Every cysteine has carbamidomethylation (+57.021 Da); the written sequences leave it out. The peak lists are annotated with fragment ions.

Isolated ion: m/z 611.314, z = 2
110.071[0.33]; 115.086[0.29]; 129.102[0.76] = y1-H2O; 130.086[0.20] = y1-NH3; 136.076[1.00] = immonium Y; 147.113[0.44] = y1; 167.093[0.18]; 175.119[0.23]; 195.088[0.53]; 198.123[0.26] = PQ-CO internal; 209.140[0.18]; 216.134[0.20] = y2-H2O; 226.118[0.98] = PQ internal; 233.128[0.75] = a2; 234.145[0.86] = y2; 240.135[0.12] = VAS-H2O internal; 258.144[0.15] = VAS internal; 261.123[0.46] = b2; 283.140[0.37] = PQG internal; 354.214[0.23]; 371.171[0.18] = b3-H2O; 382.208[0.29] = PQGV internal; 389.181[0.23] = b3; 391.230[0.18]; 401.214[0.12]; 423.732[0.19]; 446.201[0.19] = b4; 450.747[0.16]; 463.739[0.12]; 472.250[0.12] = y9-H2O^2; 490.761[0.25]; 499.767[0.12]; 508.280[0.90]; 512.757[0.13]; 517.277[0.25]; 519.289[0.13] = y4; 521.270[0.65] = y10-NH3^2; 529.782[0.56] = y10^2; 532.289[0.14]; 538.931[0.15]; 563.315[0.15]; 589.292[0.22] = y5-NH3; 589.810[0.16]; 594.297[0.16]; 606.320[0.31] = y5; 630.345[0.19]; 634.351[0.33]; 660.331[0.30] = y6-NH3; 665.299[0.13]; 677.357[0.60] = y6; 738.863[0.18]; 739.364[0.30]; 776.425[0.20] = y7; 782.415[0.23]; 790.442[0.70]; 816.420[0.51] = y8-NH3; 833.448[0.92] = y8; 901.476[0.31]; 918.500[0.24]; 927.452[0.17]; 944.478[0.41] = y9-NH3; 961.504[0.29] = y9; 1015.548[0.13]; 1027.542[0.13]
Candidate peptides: {"YPQGVASQ(+0.98)RSK": "secure, 99%"}
Mods: deamidation on Q8 | Elemental formula: C52H84N16O18 | Calculated mass: 1220.6150 Da | Backbone bonds with an ion: 9 of 10 | Protein: Insulin-like growth factor 2 mRNA-binding protein 2 (IGF2BP2, Q9Y6M1) | Order not fixed by the main ion series: Q8-R9

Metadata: The sample was sourced from Homo sapiens. Sample conditions: clinical group: histologically normal; time: adult; material: retina; extract: basic reversed-phase peptide fractionation; method: basic reversed-phase fractionation, LTQ Orbitrap Elite; fraction: 18. Enzymatic digestion was performed using trypsin. Precursor fragmentation: HCD.